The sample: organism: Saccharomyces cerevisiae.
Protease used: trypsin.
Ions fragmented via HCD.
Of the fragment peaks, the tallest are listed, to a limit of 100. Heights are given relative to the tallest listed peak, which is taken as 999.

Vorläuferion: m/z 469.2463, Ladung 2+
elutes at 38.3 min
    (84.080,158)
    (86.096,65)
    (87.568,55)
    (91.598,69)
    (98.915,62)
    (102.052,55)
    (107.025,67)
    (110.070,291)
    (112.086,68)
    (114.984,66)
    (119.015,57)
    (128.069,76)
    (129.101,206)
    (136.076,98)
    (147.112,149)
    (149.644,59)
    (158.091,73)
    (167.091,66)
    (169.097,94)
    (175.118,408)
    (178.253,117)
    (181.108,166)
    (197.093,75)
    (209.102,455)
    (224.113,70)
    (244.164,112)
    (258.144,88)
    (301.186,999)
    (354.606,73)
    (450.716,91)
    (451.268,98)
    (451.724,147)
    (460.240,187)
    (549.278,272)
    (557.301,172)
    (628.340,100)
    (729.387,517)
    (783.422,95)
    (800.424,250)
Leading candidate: HATAPAVDR (confident)
Modifications: none
Elemental formula: C39H64N14O13
Matched intensity: 48%
Bond coverage: 6 of 8
Labelled peaks:
- 175.118: y1
- 557.301: y5
- 628.340: y6
- 729.387: y7
- 800.424: y8
- 209.102: b2
- 549.278: b6
- 158.091: y1-NH3
- 181.108: a2
- 460.240: p-H2O++
- 169.097: AP internal
- 110.070: imm H
- 112.086: imm R-NH3